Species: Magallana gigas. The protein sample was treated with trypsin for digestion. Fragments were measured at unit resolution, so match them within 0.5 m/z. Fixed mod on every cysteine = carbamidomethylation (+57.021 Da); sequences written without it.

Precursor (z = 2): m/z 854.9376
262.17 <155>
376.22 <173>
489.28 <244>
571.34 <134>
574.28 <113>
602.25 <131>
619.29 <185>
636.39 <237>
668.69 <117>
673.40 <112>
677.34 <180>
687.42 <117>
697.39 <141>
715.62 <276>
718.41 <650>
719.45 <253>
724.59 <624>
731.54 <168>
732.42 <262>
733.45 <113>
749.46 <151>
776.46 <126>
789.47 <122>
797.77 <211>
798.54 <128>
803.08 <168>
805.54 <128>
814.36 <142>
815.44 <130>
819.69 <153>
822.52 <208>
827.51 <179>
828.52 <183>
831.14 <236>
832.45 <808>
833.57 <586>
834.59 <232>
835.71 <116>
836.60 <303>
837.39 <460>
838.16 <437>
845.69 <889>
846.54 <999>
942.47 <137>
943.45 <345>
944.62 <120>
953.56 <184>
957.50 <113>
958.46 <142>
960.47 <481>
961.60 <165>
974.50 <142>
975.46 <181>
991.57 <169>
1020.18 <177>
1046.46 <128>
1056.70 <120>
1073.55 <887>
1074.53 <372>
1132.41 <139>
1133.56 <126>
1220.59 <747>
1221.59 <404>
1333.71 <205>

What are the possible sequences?
NFNLFLQNPSSDGKK, 0.99

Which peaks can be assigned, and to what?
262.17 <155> [b2]
376.22 <173> [b3]
489.28 <244> [b4]
571.34 <134> [n/a]
574.28 <113> [n/a]
602.25 <131> [n/a]
619.29 <185> [b5-17]
636.39 <237> [b5]
668.69 <117> [n/a]
673.40 <112> [n/a]
677.34 <180> [n/a]
687.42 <117> [n/a]
697.39 <141> [n/a]
715.62 <276> [n/a]
718.41 <650> [y7]
719.45 <253> [y7 isotope]
724.59 <624> [y13^2]
731.54 <168> [n/a]
732.42 <262> [b6-17]
733.45 <113> [b6-17 isotope]
749.46 <151> [b6]
776.46 <126> [n/a]
789.47 <122> [n/a]
797.77 <211> [n/a]
798.54 <128> [n/a]
803.08 <168> [n/a]
805.54 <128> [n/a]
814.36 <142> [n/a]
815.44 <130> [n/a]
819.69 <153> [n/a]
822.52 <208> [n/a]
827.51 <179> [n/a]
828.52 <183> [n/a]
831.14 <236> [n/a]
832.45 <808> [y8]
833.57 <586> [n/a]
834.59 <232> [n/a]
835.71 <116> [n/a]
836.60 <303> [n/a]
837.39 <460> [n/a]
838.16 <437> [n/a]
845.69 <889> [precursor-18^2]
846.54 <999> [n/a]
942.47 <137> [y9-18]
943.45 <345> [y9-17]
944.62 <120> [y9-17 isotope]
953.56 <184> [n/a]
957.50 <113> [n/a]
958.46 <142> [n/a]
960.47 <481> [y9]
961.60 <165> [y9 isotope]
974.50 <142> [b8-17]
975.46 <181> [n/a]
991.57 <169> [b8]
1020.18 <177> [n/a]
1046.46 <128> [n/a]
1056.70 <120> [n/a]
1073.55 <887> [y10]
1074.53 <372> [y10 isotope]
1132.41 <139> [n/a]
1133.56 <126> [n/a]
1220.59 <747> [y11]
1221.59 <404> [y11 isotope]
1333.71 <205> [y12]

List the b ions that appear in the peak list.
b2, b3, b4, b5, b6 and b8.